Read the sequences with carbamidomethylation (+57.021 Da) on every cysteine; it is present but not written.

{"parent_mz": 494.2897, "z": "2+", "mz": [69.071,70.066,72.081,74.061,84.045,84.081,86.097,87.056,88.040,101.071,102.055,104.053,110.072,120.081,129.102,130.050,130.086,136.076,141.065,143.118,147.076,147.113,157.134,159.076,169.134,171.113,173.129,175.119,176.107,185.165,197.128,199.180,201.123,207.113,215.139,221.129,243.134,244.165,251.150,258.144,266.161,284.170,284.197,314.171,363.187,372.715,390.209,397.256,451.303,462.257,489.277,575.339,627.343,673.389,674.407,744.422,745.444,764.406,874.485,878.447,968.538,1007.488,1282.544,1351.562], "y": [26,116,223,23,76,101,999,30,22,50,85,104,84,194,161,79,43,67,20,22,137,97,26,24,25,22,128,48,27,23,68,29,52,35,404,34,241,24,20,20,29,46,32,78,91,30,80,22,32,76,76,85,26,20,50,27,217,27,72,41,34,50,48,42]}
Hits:
  IEAVIVSEK, 99%
Modifications: none
Share of listed intensity explained: 60%
Bonds covered: 7 of 8
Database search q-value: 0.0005
Organism: Nematostella vectensis
Precursor neutral mass: 986.565 Da
Order not fixed by the main ion series: S7-E8
Interpreted peaks: V immonium = 72.081, E-H2O immonium = 84.045, K-NH3 immonium = 84.081, L/I immonium = 86.097, E immonium = 102.055, y1-H2O = 129.102, y1-NH3 = 130.086, int AV-CO = 143.118, y1 = 147.113, int AV = 171.113, a2 = 215.139, b2 = 243.134, y2-H2O = 258.144, int AVI = 284.197, b3 = 314.171, y3 = 363.187, y4 = 462.257, y5 = 575.339, y6 = 674.407, y7 = 745.444, y8 = 874.485

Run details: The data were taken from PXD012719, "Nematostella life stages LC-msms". Species sampled: Nematostella vectensis. Proteins were subjected to digestion with trypsin. Data were collected on Q Exactive. Fragment m/z values are singly charged equivalents where a charge could be assigned, and as recorded otherwise.